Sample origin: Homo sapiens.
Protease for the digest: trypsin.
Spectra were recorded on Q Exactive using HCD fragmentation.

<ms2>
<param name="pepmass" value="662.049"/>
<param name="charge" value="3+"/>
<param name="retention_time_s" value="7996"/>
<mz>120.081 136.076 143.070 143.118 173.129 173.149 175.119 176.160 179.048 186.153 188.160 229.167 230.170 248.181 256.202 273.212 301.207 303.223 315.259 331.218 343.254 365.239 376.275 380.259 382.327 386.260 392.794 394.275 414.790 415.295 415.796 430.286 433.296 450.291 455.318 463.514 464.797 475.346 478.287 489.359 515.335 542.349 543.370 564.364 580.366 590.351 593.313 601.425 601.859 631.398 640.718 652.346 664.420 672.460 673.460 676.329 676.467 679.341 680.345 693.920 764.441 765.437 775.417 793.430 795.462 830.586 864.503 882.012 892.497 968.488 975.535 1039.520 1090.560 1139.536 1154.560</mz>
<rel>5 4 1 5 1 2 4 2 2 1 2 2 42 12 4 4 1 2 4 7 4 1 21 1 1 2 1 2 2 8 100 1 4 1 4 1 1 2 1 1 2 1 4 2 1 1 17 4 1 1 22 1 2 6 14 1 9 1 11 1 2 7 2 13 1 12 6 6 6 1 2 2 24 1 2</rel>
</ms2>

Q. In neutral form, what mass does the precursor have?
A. That works out to 1983.125 Da: (m/z − 1.00728) × 3.

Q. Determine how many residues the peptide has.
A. Residues: 11.

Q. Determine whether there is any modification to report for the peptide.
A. Yes, a TMT 6/10/11-plex tag on the N-terminus, oxidation on M7, a TMT 6/10/11-plex tag on K10 and a TMT 6/10/11-plex tag on K11.

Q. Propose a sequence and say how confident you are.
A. [TMT6plex]-TFDSIVM[Oxidation]DPK[TMT6plex]K[TMT6plex] (99%)

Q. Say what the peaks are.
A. imm(F) 120.08, intact tag 230.17, a1 303.22, b1 331.22, y1 376.28, y3^2+ 415.80, a2 450.29, internal PK[TMT6plex] 455.32, y4-NH3^2+ 464.80, b2 478.29, b3 593.31, p-CH4SO^3+ 640.72, a4 652.35, b4 680.35, a5 765.44, b5-H2O 775.42, b5 793.43, y3 830.59, a6 864.50, b6 892.50, b7-CH4SO 975.54, b8-CH4SO 1090.56, b8 1154.56

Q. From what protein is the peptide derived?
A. Protein disulfide-isomerase A4 (PDIA4, P13667), residues 534 to 544.

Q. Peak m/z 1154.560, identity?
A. Peak m/z 1154.560 -> b8: the first 8 residues (TFDSIVMD), charge 1+.